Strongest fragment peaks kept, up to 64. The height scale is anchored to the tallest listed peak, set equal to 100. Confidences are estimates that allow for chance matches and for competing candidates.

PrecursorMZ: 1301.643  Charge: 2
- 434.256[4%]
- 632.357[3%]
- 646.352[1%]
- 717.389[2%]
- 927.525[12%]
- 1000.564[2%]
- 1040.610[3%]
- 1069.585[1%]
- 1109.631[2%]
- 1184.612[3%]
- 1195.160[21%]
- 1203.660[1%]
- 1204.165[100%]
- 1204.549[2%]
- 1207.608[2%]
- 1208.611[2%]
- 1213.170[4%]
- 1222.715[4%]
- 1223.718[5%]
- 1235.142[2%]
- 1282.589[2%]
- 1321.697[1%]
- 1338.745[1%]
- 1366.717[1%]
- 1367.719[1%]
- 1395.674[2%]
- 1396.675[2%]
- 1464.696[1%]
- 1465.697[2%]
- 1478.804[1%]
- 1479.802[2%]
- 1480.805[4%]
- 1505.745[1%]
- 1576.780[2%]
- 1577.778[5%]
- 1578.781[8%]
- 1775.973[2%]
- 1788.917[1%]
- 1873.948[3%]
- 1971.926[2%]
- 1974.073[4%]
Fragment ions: 646.352 [y5], 717.389 [y6 +A], 927.525 [y8 +PI], 1040.610 [y9 +L], 1207.608 [y10 +S[+79.9663]], 434.256 [b1 +[+304.2071]-E], 632.357 [b3 +PT], 1000.564 [b7], 1282.589 [b9 +S[+79.9663]D], 1395.674 [b10 +I], 1109.631 [y10-H3PO4], 1222.715 [y11-H3PO4], 1069.585 [b8-H3PO4], 1184.612 [b9-H3PO4], 1464.696 [b11-H3PO4], 1577.778 [b12-H3PO4], 1208.611 [y10 13C], 1223.718 [y11-H3PO4 13C], 1396.675 [b10 13C], 1465.697 [b11-H3PO4 13C], 1578.781 [b12-H3PO4 13C]
Match: [+304.2071]-EPTPSIAS[+79.9663]DIS[+79.9663]LPIATQELR - 0.90 / [+304.2071]-EPTPS[+79.9663]IASDIS[+79.9663]LPIATQELR - 0.10
The site of the modification is ambiguous.
PTMs: a TMTpro tag on the N-terminus, phosphorylation on S8 and phosphorylation on S11
Cleavages seen: 9 of 19
Protein: Extended synaptotagmin-2 (Esyt2, Q3TZZ7)
Residues: 675-694
Taxon: Mus musculus
Order taken from the database: P2-T3, P4-A7, S8-D9, P13-I14, T16-R20

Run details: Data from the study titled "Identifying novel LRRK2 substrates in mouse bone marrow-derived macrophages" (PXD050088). The sample originates from Mus musculus. Cells lysed in urea buffer, reduced, alkylated, digested with LysC and trypsin, TMTpro 16-plex labelled and pooled. Phosphopeptides enriched by sequential metal oxide affinity chromatography (SMOAC), basic reversed-phase fractionated, analysed on an Orbitrap Eclipse with HCD MS2 or SPS MS3. Experimental condition: material: bone marrow-derived macrophages. Proteolysis was carried out with trypsin. Fragmentation by CID; spectra measured on Orbitrap Eclipse.